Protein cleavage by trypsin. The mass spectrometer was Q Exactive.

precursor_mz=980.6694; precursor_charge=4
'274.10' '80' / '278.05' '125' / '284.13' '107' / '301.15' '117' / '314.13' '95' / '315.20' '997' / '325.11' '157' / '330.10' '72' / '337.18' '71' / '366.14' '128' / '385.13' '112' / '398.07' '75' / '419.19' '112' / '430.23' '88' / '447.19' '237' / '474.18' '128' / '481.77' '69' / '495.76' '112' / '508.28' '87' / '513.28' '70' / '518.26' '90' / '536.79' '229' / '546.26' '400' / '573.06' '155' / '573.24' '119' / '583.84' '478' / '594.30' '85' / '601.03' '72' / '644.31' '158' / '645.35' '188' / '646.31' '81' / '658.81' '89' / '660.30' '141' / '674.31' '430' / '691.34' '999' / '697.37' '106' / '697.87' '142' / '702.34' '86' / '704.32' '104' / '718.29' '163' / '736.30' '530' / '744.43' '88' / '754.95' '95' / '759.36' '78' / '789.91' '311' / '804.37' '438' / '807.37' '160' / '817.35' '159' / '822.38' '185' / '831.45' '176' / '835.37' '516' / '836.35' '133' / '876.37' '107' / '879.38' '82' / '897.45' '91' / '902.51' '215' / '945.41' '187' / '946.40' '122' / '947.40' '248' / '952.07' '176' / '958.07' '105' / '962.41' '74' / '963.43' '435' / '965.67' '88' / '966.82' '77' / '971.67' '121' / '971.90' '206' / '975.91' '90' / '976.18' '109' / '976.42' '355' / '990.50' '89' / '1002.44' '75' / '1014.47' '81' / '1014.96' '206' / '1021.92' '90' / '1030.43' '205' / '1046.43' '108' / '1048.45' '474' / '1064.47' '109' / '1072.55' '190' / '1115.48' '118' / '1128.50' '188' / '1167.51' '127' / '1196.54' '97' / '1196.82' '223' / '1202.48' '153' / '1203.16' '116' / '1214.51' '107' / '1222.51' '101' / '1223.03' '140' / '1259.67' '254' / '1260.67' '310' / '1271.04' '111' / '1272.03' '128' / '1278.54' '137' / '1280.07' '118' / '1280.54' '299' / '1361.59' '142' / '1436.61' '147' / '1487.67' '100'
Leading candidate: DASEASKEETPSENGM[Oxidation]NN[Deamidated]GDHEVASEDGPSSVSKDPAK
Match probability: 0.55
Not ruled out: DASEASKEETPSENGM[Oxidation]N[Deamidated]NGDHEVASEDGPSSVSKDPAK (prob. 0.10); DASEASKEETPSEN[Deamidated]GM[Oxidation]NNGDHEVASEDGPSSVSKDPAK (prob. 0.10); DASEASKEETPSENGMN[Deamidated]NGDH[Oxidation]EVASEDGPSSVSKDPAK (prob. 0.10)
These differ only in where the modification sits.
Observed mass: 3918.648 Da
Interpreted peaks (best match): 274.10 is b3+, 284.13 is int. DPA, 314.13 is int. PSE, 315.20 is y3+, 385.13 is b4-H2O+, 430.23 is y4+, 474.18 is b5+, 508.28 is y10++, 536.79 is y11++, 594.30 is y12++, 645.35 is y6+, 658.81 is y13++, 702.34 is y14++, 744.43 is y7+, 831.45 is y8+, 947.40 is b9+, 958.07 is y28+++, 976.18 is precursor-H2O++++, 976.42 is precursor-NH3++++, 1030.43 is b10-H2O+, 1048.45 is b10+, 1072.55 is y11+, 1202.48 is b35+++, 1214.51 is b12-H2O+, 1223.03 is y24++, 1271.04 is y25-H2O++, 1280.07 is y25++, 1361.59 is b13+, 1436.61 is y28++